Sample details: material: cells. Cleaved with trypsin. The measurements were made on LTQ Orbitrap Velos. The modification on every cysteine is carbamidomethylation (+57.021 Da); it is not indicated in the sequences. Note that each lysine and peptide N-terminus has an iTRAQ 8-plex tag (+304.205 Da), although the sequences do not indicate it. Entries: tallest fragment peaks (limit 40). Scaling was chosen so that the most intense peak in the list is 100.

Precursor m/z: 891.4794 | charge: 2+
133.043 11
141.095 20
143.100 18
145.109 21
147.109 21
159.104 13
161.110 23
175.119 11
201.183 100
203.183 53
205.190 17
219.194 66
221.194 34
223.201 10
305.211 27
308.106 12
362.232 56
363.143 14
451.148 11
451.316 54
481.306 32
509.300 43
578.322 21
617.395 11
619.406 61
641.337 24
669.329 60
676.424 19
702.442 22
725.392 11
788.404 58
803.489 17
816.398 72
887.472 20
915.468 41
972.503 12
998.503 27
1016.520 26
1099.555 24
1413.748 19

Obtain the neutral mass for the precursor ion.
Result 1780.944 Da; calc: (m/z − 1.00728) × 2.

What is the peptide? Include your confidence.
  GFCFVTM[+15.9949]PAK | almost certain

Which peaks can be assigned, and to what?
y1 +K 451.316, y3 +PA 619.406, b1 +G 362.232, b2 +F 509.300, b3 +C 669.329, b4 +F 816.398, b5 +V 915.468, b6 +T 1016.520, y4-64 702.442, y5-64 803.489, b6-18 998.503, b7-64 1099.555, a2 481.306, a3 641.337, a4 788.404, a5 887.472, int FC 308.106, immonium C(cam) 133.043, whole tag 305.211